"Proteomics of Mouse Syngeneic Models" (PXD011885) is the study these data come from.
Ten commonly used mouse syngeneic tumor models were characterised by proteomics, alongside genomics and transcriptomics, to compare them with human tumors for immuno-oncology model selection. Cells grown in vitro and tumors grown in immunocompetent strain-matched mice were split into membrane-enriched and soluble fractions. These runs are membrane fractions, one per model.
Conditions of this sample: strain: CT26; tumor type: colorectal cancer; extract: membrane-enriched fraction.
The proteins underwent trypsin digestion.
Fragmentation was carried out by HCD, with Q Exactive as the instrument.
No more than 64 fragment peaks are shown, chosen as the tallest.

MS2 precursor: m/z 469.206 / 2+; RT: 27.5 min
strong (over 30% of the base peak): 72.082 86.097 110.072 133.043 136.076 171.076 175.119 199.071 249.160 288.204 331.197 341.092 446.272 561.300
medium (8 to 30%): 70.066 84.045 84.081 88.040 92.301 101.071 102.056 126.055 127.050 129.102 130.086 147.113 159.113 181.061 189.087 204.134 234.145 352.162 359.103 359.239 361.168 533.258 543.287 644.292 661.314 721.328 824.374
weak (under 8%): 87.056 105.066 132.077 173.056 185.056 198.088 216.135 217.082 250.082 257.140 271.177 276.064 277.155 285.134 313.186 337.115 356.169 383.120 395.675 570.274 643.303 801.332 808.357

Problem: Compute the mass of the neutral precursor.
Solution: 936.397 Da, calculated as (m/z − 1.00728) × 2.

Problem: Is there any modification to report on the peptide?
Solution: Yes, this peptide has carbamidomethylation on C3.

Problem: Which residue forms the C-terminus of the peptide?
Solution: R, that is, arginine.

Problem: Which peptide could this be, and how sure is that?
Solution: ESC[+57.0215]DSALR
Reliability: 0.99

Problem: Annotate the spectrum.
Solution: immonium L/I at 86.10 | y5 at 561.30 | y4 at 446.27 | immonium C(cam) at 133.04 | y1 at 175.12 | y2 at 288.20 | b2-H2O at 199.07 | y6 at 721.33 | y3 at 359.24 | y6(2+) at 361.17 | immonium E-H2O at 84.05 | a1 at 102.06 | a2 at 189.09 | immonium D at 88.04 | b3-H2O at 359.10 | y5-H2O at 543.29 | y6-H2O(2+) at 352.16 | b2 at 217.08 | int. C[+57.0215]D at 276.06 | y7-H2O(2+) at 395.68 | y7 at 808.36 | y2-NH3 at 271.18
Likely interfering peptide: LYQSDPSK, charge 2, m/z 469.24; its peaks: y1 at 147.11 | y2 at 234.15 | b2 at 277.16 | y3 at 331.20 | y5 at 533.26 | y6 at 661.31 | y7 at 824.37